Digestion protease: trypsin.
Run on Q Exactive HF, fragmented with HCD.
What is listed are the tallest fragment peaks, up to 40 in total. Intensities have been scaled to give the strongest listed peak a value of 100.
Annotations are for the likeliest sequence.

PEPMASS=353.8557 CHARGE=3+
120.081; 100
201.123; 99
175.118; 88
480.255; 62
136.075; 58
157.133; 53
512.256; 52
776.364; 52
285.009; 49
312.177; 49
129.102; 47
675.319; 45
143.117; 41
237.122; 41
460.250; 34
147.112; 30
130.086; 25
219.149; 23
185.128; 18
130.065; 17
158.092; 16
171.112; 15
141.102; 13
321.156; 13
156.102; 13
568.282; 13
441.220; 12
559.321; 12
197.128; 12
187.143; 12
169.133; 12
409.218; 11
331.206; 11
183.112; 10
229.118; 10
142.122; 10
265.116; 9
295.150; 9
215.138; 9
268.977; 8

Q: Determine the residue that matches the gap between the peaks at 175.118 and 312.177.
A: The difference is 137.059, which corresponds to histidine (H), residue mass 137.059.

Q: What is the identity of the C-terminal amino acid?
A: Arginine [R].

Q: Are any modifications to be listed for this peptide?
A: None.

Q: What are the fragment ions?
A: 175.12 -> y1+, 136.08 -> imm(Y), 512.26 -> y4+, 776.36 -> y6+, 312.18 -> y2+, 675.32 -> y5+, 143.12 -> a2+, 158.09 -> y1-NH3+, 171.11 -> b2+, 441.22 -> y3+, 295.15 -> y2-NH3+

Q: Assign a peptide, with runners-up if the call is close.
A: VAITYAEHR [99%]

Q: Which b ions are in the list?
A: b2.